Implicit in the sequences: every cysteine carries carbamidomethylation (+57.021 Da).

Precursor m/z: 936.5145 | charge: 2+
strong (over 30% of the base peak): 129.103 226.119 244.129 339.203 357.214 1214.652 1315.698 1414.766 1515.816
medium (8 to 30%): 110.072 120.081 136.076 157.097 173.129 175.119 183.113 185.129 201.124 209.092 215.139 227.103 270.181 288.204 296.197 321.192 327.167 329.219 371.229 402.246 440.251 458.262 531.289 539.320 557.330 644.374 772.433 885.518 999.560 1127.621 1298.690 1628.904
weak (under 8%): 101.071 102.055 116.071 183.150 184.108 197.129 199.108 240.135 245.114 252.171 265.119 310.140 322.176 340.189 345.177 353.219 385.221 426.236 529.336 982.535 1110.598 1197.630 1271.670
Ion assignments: immonium Q 101.071 | immonium E 102.055 | int(TV-CO) 173.129 | y1 175.119 | int(TV-H2O) 183.113 | int(LT-H2O) 197.129 | int(TV) 201.124 | int(LT) 215.139 | b2-H2O 226.119 | b2-NH3 227.103 | b2 244.129 | y2 288.204 | a3 329.219 | b3-H2O 339.203 | b3-NH3 340.189 | b3 357.214 | y3-NH3 385.221 | y3 402.246 | b4-H2O 440.251 | b4 458.262 | a5 529.336 | y4 531.289 | b5-H2O 539.320 | b5 557.330 | y5 644.374 | y6 772.433 | y7 885.518 | y8-NH3 982.535 | y8 999.560 | y9-NH3 1110.598 | y9 1127.621 | y10-NH3 1197.630 | y10 1214.652 | y11 1315.698 | y12 1414.766 | y13 1515.816 | y14 1628.904
Sequences that fit:
  DKLTVTSQNLQLENLR (firm, 99%)
Theoretical neutral mass: 1871.0112 Da
Precursor error: +1.7 ppm
Protein match: HLA class II histocompatibility antigen gamma chain (CD74, P04233)
Protein positions: 79-94
Measured neutral mass: 1871.014 Da
Order taken from the database: D1-K2

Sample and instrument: The sample under study is from Homo sapiens. Sample conditions: strain: EBV-transformed B-lymphoblastoid cell line; material: cells; medium: RPMI with 10% fetal calf serum; extract: HLA-DQ bound peptides, anti-DQ affinity purification and acid elution; method: nano-LC C18, Q Exactive data-dependent acquisition, positive mode. Fragmentation: HCD.